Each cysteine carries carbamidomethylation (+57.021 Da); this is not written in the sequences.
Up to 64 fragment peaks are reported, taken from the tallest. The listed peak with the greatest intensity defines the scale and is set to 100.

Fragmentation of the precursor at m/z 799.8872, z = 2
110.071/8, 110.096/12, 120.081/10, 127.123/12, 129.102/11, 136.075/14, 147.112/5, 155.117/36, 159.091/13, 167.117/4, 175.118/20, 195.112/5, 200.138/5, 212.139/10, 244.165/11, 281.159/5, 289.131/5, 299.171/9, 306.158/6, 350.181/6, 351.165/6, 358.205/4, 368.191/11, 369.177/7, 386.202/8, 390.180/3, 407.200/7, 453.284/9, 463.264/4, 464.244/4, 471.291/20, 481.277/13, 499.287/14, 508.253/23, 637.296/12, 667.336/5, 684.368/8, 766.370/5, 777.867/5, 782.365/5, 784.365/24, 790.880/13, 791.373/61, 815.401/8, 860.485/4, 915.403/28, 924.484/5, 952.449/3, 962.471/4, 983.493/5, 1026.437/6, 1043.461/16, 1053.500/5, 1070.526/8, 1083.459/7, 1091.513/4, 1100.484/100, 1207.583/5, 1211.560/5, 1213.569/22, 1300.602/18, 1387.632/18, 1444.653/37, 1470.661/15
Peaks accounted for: 175.118 y1 | 306.158 y2 | 508.253 y4 | 637.296 y5 | 784.365 y6 | 915.403 y7 | 1043.461 y8 | 1100.484 y9 | 1213.569 y10 | 1300.602 y11 | 1387.632 y12 | 1444.653 y13 | 155.117 b1 | 212.139 b2 | 299.171 b3 | 386.202 b4 | 499.287 b5 | 684.368 b7 | 815.401 b8 | 962.471 b9 | 1091.513 b10 | 289.131 y2-NH3 | 390.180 y3-NH3 | 1026.437 y8-NH3 | 1083.459 y9-NH3 | 195.112 b2-NH3 | 281.159 b3-H2O | 368.191 b4-H2O | 369.177 b4-NH3 | 481.277 b5-H2O | 667.336 b7-NH3 | 127.123 a1 | 358.205 a4 | 471.291 a5 | 790.880 prec-H2O^2+ | 791.373 prec-NH3^2+ | 120.081 immonium F
Best hit: (+26)-KGSSIGQMFETTMR
Match probability: 90%
Calculated monoisotopic mass: 1597.7592 Da
Precursor error: +0.4 ppm
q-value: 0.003
Order not shown by the fragments: none

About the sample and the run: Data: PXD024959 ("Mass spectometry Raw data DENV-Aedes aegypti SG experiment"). The study's record names Aedes aegypti and Dengue virus. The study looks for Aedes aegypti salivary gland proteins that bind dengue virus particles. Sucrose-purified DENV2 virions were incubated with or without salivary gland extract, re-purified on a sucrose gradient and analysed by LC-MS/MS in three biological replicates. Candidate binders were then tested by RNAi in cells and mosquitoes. The digest was prepared with trypsin.